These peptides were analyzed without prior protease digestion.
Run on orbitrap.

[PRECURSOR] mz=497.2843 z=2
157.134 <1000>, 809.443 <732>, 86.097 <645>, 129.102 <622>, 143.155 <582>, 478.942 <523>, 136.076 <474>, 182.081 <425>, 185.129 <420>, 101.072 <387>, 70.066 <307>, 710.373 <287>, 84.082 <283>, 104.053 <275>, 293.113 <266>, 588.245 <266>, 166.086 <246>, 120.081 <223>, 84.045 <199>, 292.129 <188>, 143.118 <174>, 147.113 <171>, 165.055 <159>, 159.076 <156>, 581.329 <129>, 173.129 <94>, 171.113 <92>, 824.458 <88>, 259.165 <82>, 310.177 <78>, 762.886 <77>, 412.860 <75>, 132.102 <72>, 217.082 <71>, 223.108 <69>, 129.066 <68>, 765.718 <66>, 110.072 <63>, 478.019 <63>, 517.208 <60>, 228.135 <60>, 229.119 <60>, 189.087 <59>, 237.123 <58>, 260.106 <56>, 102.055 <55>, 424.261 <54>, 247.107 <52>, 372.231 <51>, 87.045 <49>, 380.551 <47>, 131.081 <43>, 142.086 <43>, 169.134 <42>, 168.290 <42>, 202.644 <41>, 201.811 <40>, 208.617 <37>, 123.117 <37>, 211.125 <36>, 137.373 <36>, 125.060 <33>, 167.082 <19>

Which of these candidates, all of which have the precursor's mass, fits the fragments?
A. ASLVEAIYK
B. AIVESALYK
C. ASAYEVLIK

Which one? B, AIVESALYK.

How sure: 98%
Fragment assignments: 84.05 E-H2O immonium, 84.08 K-NH3 immonium, 86.10 L/I immonium, 102.06 E immonium, 129.10 y1-H2O, 136.08 Y immonium, 147.11 y1, 157.13 a2, 185.13 b2, 310.18 y2, 581.33 y5, 710.37 y6, 809.44 y7